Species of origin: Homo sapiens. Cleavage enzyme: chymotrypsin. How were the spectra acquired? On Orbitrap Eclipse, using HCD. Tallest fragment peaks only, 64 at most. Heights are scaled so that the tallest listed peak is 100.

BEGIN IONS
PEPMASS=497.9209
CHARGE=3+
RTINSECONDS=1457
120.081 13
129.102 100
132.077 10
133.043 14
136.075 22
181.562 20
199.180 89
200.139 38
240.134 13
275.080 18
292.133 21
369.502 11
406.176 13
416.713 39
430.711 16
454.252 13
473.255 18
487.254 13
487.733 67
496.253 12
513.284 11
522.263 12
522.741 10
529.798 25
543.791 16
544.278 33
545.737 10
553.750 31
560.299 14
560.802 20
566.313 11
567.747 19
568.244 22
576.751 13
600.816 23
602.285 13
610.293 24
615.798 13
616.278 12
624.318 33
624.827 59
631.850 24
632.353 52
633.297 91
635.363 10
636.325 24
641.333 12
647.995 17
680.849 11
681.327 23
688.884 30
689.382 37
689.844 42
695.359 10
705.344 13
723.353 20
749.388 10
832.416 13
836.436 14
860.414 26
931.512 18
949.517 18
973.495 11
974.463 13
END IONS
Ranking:
  IIHRDLNSHNC[Carbamidomethyl]L 99%
Molecular formula: C62H102N22O19S
Intensity explained: 25%
Peptide ends: one end was not made by the enzyme
Order taken from the database: H3-D5, L6-S8, C11-L12
Interpreted peaks: y2 = 292.133, y3 = 406.176, y10++ = 633.297, y11++ = 689.844, b5 = 635.363, b8 = 949.517, b9++ = 543.791, b10++ = 600.816, y11-NH3++ = 681.327, b8-H2O = 931.512, a2 = 199.180, Imm-C(cam) = 133.043